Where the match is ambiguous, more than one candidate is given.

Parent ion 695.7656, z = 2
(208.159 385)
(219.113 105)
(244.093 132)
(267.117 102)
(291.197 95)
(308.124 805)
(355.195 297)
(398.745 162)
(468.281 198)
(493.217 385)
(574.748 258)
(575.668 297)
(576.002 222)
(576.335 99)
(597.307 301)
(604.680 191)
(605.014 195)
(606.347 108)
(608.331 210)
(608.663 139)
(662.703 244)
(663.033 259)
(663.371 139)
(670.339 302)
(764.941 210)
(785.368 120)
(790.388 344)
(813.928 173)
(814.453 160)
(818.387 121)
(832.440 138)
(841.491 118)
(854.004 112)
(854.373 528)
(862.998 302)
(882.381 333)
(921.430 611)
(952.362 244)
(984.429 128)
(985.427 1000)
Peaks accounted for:
  985.427 y9-H3PO4+
  308.124 b3+
  208.159 y2+
  493.217 y9-H3PO4++
  670.339 y6+
  355.195 y3+
  574.748 y10-H3PO4++
  952.362 y8+
  468.281 y4+
  785.368 y7+
  291.197 y3-CH4SO+
Peptide: SGYMS(ph)DSDLM(ox)GK(+4) (confidence 0.99)
Calculated mass: 1389.5131 Da
Matched intensity: 40%
Bonds covered: 7 of 11
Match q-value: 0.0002
Source protein: Neuron navigator 1 (NAV1, Q8NEY1)
Location: 387-398
Neutral mass: 1389.517 Da

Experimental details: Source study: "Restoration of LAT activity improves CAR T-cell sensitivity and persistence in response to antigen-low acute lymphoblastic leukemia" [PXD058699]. The sample was prepared from Homo sapiens. Enzyme used for proteolysis: trypsin. Mass spectrometer: Q Exactive HF-X. Fragmentation method: HCD.